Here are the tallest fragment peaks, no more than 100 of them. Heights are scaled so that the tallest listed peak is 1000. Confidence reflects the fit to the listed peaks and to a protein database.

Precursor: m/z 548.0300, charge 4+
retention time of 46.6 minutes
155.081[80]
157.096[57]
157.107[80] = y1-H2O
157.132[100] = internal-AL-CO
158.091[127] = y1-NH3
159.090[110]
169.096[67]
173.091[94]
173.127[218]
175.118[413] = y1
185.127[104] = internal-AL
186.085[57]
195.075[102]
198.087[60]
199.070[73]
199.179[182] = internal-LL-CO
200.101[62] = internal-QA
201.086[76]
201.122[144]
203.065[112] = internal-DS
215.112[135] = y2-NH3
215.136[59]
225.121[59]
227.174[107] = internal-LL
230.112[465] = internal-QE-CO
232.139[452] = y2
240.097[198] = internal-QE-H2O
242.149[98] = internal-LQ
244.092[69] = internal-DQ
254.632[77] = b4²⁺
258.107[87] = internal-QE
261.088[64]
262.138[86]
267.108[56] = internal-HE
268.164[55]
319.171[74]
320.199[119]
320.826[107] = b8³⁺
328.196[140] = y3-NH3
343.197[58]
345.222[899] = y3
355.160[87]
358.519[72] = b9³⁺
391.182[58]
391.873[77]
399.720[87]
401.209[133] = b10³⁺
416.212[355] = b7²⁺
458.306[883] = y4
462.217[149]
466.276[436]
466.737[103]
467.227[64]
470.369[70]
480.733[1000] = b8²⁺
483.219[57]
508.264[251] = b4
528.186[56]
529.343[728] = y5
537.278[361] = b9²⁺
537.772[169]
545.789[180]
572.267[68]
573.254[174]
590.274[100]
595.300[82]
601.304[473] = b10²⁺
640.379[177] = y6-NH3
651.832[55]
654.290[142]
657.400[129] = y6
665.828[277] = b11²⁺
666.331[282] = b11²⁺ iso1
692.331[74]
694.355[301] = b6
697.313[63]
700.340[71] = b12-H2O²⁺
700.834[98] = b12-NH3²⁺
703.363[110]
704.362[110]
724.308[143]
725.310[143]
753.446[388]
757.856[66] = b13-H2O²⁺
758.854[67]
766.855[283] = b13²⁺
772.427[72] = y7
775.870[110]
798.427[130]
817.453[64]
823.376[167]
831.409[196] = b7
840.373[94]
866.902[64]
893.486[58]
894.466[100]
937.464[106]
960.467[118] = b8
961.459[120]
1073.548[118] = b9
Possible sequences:
1) RHVDSVHELQESDQALLGR [99%]
Modifications: none
Molecular formula: C91H149N31O32
Theoretical neutral mass: 2188.0985 Da
Precursor mass error: -3.5 ppm
From protein: Putative HIT-like protein (NITMOv2_0845, A0A0K2G8L1)
Location: 45-63
Measured neutral mass: 2188.091 Da
Order not fixed by the main ion series: R1-D4, S5-V6

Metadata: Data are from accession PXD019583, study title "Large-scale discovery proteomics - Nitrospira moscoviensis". In terms of species, the sample is from Nitrospira moscoviensis. Conditions of this sample: run type: fraction series; strain: M-1; genome: NZ_CP011801.1; material: cells; medium: NOB mineral salts medium with nitrite; setting: membrane bioreactor, steady state; extract: soluble protein fraction, high pH reversed-phase fractionated; fraction: high pH fraction 3. Cleaved with trypsin. The instrument used was Q Exactive.